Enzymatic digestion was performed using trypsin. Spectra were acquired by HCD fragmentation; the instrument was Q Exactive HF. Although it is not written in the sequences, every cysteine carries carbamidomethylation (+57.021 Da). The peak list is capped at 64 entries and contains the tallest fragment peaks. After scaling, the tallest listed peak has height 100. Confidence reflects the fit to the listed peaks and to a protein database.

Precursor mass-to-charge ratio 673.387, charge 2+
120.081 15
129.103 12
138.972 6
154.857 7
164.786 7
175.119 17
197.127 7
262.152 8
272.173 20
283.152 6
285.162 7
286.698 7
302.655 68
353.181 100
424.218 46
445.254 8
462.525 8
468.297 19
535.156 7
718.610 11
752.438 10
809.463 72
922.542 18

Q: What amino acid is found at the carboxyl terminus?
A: Arginine (R).

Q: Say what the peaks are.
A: 175.119 = y1; 197.127 = a2; 272.173 = y2; 353.181 = b3; 424.218 = b4; 468.297 = y4; 752.438 = y7; 809.463 = y8; 922.542 = y9

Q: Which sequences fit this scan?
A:
#1 [Gln->pyro-Glu]-QLQAIGGNLPVPR (0.99)